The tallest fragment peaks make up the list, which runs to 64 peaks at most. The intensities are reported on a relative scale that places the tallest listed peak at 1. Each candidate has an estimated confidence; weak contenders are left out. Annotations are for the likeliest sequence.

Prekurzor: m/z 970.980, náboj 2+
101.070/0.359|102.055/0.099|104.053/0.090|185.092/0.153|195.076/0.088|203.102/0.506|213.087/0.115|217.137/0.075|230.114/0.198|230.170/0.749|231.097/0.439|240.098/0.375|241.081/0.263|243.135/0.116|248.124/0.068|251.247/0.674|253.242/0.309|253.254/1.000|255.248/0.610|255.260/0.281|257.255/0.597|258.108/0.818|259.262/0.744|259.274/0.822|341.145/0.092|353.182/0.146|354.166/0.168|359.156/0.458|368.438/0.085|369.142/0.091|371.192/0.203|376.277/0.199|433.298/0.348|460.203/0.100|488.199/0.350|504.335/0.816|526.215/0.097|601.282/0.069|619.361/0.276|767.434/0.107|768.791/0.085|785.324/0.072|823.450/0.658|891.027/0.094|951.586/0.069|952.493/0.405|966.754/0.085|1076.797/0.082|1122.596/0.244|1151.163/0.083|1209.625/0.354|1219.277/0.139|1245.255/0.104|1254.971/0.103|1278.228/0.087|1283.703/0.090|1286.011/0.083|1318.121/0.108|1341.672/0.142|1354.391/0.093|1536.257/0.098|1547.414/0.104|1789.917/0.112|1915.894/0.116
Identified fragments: 504.34 = y_3, 230.17 = tag ion, 823.45 = y_6, 203.10 = a_2, 359.16 = b_3, 231.10 = b_2, 952.49 = y_7, 101.07 = Imm-Q, 1209.63 = y_10, 488.20 = b_4, 433.30 = y_2, 619.36 = y_4, 1122.60 = y_9, 371.19 = int(QEL), 376.28 = y_1, 353.18 = int(QEL-H2O), 213.09 = b_2-H2O, 460.20 = a_4, 102.06 = Imm-E, 341.15 = b_3-H2O, 104.05 = Imm-M, 601.28 = b_5
Top hit: TEQELMSGIEGFDAGK[TMT6plex] - 99%
Modifications: a TMT 6/10/11-plex tag on K16 | Elemental formula: C80[13C]4H134N19[15N]O30S | Calculated monoisotopic mass: 1939.9400 Da | Share of listed intensity explained: 42% | Bond coverage: 12 of 15 | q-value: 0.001 | Observed mass: 1939.945 Da

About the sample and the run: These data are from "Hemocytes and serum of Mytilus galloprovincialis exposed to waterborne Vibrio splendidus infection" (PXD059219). Species sampled: Mytilus galloprovincialis. Conditions of this sample: run type: fraction series; material: hemocytes; tmt mix: 5 control and 5 Vibrio splendidus infected pools; fraction: high pH fraction 3. Protease: trypsin. The data come from LTQ Orbitrap Elite.